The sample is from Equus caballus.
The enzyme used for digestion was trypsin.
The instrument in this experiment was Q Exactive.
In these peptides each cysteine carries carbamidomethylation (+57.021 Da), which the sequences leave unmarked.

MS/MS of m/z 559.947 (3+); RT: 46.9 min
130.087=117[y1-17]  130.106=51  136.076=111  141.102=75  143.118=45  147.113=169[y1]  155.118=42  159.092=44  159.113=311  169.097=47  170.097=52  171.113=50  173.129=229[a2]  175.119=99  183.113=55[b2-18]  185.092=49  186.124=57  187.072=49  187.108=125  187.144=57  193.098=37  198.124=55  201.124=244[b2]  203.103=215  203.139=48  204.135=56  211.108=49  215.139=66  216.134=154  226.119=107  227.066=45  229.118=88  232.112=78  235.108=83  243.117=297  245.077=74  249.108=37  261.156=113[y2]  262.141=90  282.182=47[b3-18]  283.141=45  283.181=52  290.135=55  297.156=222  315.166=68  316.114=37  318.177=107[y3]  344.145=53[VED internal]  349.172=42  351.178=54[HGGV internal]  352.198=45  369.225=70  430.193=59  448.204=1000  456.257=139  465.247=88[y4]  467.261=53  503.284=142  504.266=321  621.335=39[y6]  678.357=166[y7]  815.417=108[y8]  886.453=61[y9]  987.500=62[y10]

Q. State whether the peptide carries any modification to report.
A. No, nothing to report.

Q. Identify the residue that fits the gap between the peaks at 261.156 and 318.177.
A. The gap amounts to 57.021; the matching residue is glycine (G) at residue mass 57.021.

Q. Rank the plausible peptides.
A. LSVEDFTAHGGVFGNK - 0.99

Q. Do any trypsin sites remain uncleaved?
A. No site was missed.

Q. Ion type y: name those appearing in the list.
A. y1, y2, y3, y4, y6, y7, y8, y9 and y10.

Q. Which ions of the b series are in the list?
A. b2.

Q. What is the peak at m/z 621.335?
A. Ion y6 is the peak at m/z 621.335: the last 6 residues (GVFGNK), charge 1+.